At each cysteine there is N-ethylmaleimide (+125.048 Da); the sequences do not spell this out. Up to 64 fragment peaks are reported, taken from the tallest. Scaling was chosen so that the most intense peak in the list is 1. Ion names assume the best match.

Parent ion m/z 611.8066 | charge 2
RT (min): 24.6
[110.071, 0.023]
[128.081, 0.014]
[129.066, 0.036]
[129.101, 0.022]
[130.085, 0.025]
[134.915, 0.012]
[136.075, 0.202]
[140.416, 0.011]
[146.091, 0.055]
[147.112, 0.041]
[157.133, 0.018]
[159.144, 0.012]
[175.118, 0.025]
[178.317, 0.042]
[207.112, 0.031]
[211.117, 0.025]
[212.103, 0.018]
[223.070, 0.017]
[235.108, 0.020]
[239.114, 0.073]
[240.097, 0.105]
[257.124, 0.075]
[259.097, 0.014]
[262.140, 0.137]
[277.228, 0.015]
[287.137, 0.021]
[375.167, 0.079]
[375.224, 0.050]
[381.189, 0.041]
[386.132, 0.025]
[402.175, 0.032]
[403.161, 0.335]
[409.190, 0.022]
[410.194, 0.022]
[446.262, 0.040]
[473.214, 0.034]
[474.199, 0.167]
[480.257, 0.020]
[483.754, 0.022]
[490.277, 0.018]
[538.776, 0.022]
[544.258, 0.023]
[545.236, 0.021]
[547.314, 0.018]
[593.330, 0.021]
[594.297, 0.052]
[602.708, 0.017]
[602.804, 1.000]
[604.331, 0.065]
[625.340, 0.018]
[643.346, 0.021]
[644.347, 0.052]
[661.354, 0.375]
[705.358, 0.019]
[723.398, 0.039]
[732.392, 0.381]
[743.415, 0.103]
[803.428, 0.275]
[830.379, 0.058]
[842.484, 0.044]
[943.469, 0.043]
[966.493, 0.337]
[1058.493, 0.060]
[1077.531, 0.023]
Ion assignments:
* 147.112 = y1+
* 262.140 = y2+
* 375.224 = y3+
* 446.262 = y4+
* 547.314 = y5+
* 604.331 = y6+
* 661.354 = y7+
* 732.392 = y8+
* 803.428 = y9+
* 966.493 = y10+
* 483.754 = y10++
* 257.124 = b2+
* 129.101 = y1-H2O+
* 130.085 = y1-NH3+
* 643.346 = y7-H2O+
* 1077.531 = y11-NH3+
* 538.776 = y11-H2O++
* 239.114 = b2-H2O+
* 240.097 = b2-NH3+
* 402.175 = b3-H2O+
* 403.161 = b3-NH3+
* 473.214 = b4-H2O+
* 474.199 = b4-NH3+
* 544.258 = b5-H2O+
* 545.236 = b5-NH3+
* 830.379 = b9-H2O+
* 943.469 = b10-H2O+
* 1058.493 = b11-H2O+
* 602.804 = parent-H2O++
* 129.066 = internal AG
* 207.112 = internal YA-CO
* 235.108 = internal YA
* 287.137 = internal AGGT
* 136.075 = imm(Y)
Proposed sequence: QQYAAGGTAIDK - 0.99
Monoisotopic mass: 1221.5990 Da
Intensity explained: 82%
Bond coverage: 10 of 11
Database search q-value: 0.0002
Residues the ladder does not order: none
Likely also present: SGVHVVGAGAAAAR/2 at m/z 611.84, with y1+ 175.118, b4+ 381.189, b5+ 480.257, y8+ 644.347, y9+ 743.415, y10+ 842.484

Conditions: Species listed for the study: Yarrowia lipolytica and Rhodotorula toruloides. Sample details: strain: IFO0880; material: cells; method: label-free data-dependent acquisition, Orbitrap Fusion Lumos. The sample was digested using trypsin. How were the ions fragmented? By HCD.